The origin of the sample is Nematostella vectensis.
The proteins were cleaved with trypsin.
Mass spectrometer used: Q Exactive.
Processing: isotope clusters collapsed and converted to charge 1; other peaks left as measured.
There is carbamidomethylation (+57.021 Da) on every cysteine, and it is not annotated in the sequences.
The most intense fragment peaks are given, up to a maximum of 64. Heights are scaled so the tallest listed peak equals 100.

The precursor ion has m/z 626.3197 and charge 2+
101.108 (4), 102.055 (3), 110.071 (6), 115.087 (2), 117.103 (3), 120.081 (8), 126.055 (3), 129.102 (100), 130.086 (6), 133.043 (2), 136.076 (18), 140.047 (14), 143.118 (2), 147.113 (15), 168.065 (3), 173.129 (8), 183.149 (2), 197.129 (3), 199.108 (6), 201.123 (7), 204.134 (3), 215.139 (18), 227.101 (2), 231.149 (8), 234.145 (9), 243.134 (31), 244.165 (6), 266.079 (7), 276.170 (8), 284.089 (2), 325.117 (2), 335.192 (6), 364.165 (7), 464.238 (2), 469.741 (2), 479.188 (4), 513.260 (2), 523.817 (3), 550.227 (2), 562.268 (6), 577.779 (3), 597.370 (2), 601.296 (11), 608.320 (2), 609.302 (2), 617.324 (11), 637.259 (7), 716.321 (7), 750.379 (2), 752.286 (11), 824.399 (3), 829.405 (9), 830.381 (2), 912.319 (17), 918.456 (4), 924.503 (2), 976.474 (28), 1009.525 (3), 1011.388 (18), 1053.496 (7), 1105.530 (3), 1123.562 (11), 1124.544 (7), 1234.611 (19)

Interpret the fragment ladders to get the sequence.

The neutral mass is 1250.625 Da for the 2+ precursor at m/z 626.3197.

The y ions, taken from the C-terminus, build up from water plus a proton (19.018):
y1 147.113: +128.095 = K
y2 234.145: +87.032 = S
y3 335.192: +101.047 = T
y4 464.238: +129.046 = E
y5 601.296: +137.058 = H
y6 716.321: +115.025 = D
y7 829.405: +113.084 = L/I
y8 976.474: +147.069 = F
Remainder from the last y ion to MH+: 275.16 = tentatively F + K, order unknown

b ladder, starting at 1.007 for a proton, read from the N-terminus:
b2 276.170: +275.163 = tentatively F + K, order unknown
b? 1105.530: +829.360 = an unresolved gap
Step from the last b ion to MH+ less water: 128.09 = K

So far the sequence reads [gap 275.163]FLDHETSK, with masses in place of the unread parts. L = Leu or Ile.

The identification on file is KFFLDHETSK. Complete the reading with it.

- KF: calculated 275.163, observed 275.163
The peptide's calculated mass is 1250.630 Da.

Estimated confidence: 99%
Peak identities:
y1	147.113
y2	234.145
y3	335.192
y4	464.238
y5	601.296
y6	716.321
y7	829.405
y8	976.474
b2	276.170
b9	1105.530
y1-18	129.102
y1-17	130.086
a1	101.108
Imm-E	102.055
Imm-H	110.071
Imm-F	120.081